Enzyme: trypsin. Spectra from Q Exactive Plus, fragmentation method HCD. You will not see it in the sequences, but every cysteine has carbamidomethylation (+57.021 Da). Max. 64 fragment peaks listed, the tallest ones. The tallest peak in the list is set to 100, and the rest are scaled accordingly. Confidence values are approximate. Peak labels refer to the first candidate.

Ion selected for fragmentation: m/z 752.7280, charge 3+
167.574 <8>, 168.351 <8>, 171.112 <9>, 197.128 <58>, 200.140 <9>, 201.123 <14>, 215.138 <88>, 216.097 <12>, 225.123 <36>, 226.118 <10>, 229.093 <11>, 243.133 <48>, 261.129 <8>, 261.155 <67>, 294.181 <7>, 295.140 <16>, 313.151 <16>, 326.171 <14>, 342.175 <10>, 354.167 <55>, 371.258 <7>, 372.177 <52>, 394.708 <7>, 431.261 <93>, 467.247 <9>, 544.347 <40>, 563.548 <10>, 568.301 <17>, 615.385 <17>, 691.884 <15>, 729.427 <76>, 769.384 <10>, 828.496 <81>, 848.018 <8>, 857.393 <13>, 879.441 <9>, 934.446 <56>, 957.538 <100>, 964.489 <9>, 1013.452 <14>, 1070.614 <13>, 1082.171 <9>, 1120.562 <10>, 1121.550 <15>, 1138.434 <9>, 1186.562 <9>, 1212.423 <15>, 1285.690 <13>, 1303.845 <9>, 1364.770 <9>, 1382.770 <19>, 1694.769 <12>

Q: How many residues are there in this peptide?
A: Peptide length = 21 residues.

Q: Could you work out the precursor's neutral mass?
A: 2255.162 Da. Working: subtract the proton mass 1.00728 from the m/z, then multiply by 3.

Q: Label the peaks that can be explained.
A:
261.155: y2
431.261: y4
544.347: y5
615.385: y6
729.427: y7
828.496: y8
957.538: y9
1070.614: y10
1382.770: y13
691.884: y13²⁺
243.133: b2
372.177: b3
1186.562: b11
1364.770: y13-H2O
225.123: b2-H2O
354.167: b3-H2O
467.247: b4-H2O
568.301: b5-H2O
769.384: b7-H2O
857.393: b8-NH3
215.138: a2
171.112: int. LG
216.097: int. TN
295.140: int. PTN-H2O
313.151: int. PTN

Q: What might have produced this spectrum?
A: ELEITNSSPTNIEVNALGINK, 0.99

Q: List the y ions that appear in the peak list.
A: y2, y4, y5, y6, y7, y8, y9, y10 and y13.

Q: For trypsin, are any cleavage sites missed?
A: No.

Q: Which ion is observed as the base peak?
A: For m/z 957.538, the assignment is y9: the last 9 residues (EVNALGINK), charge 1+.